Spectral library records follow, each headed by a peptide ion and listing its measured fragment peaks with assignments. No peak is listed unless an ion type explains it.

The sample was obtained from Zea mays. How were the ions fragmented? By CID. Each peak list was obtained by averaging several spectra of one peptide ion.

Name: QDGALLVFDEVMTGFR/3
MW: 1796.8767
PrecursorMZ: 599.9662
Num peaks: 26
263.097 135 int(FD)
355.119 134 b4-NH3
357.169 137 int(DGAL)
372.145 104 b4
379.202 183 y3
392.138 157 int(FDE)
457.232 100 a5
468.201 194 b5-NH3
480.247 473 y4
485.227 223 b5
570.315 149 a6
580.297 157 b6-H2O
581.285 175 b6-NH3
598.310 414 b6
611.288 999 y5
669.381 108 a7
679.367 106 b7-H2O
680.355 126 b7-NH3
697.375 341 b7
710.355 599 y6
839.394 319 y7
936.407 92 y8-H2O
954.422 464 y8
959.472 88 b9
1088.513 96 b10
1101.488 238 y9
ID confidence: confident

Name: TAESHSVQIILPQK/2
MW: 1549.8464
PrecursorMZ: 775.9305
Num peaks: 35
258.136 77 y2-NH3
275.168 72 y2
354.208 83 y3-H2O
372.217 999 y3
389.158 96 b4
485.302 449 y4
498.229 153 a5
508.211 92 b5-H2O
526.214 220 b5
527.225 101 b5 isotope
581.842 150 y10++
595.239 87 b6-H2O
598.380 90 y5
613.249 212 b6
625.356 220 y11++
689.875 211 y12++
694.308 141 b7-H2O
711.469 96 y6
712.316 197 b7
766.919 166 prec-H2O++
767.415 295 prec-NH3++
822.360 83 b8-H2O
822.496 57 y7-NH3
839.525 118 y7
840.373 555 b8
938.586 101 y8
953.455 405 b9
1025.617 140 y9
1026.616 146 y9 isotope
1027.634 42 y9 2nd isotope
1066.540 363 b10
1151.628 127 a11
1161.589 55 b11-H2O
1179.624 504 b11
1249.707 53 y11
ID confidence: confident

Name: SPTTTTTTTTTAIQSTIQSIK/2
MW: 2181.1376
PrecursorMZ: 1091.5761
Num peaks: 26
369.172 317 b4-H2O
387.179 448 b4
470.216 333 b5-H2O
475.283 345 y4
488.226 485 b5
571.266 586 b6-H2O
588.364 314 y5
589.275 492 b6
672.311 639 b7-H2O
689.410 356 y6
690.322 788 b7
773.358 695 b8-H2O
776.443 459 y7
791.365 497 b8
874.400 616 b9-H2O
904.499 999 y8
975.459 219 b10-H2O
993.462 356 b10
1017.586 600 y9
1082.556 546 prec-H2O++
1088.618 597 y10
1189.670 345 y11
1190.669 383 y11 isotope
1278.624 311 b13
1290.707 303 y12
1291.722 390 y12 isotope
ID confidence: confident

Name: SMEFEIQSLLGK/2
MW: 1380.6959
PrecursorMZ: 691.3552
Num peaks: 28
191.082 93 a2
219.079 115 b2
317.213 195 y3
348.117 470 b3
388.146 74 int(EFE-H2O)
406.154 132 int(EFE)
430.297 106 y4
467.186 110 a4
495.183 138 b4
517.327 354 y5
517.792 95 y9++
518.286 94 y9++ isotope
573.308 74 y10-H2O++
606.213 87 b5-H2O
624.224 370 b5
627.373 41 y6-H2O
628.357 175 y6-NH3
645.385 929 y6
682.840 115 prec-NH3++
719.301 110 b6-H2O
737.307 187 b6
758.466 864 y7
869.495 82 y8-H2O
887.509 999 y8
1034.576 837 y9
1048.463 56 b9-NH3
1145.607 123 y10-H2O
1163.618 752 y10
ID confidence: confident

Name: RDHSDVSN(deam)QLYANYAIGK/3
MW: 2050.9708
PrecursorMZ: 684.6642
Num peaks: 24
456.684 307 b8++
511.710 265 b9-H2O++
520.714 597 b9++
551.306 135 y5
577.255 598 b10++
611.241 328 b5
658.786 222 b11++
665.352 312 y6
671.823 149 y12++
678.651 165 prec-H2O+++
678.978 311 prec-NH3+++
694.305 128 b12++
710.312 434 b6
711.307 160 b6 isotope
736.388 792 y7
797.339 329 b7
832.861 93 b14++
868.377 249 b15++
899.449 999 y8
912.366 227 b8
1012.534 617 y9
1040.425 273 b9
1140.589 91 y10
1153.503 127 b10
ID confidence: confident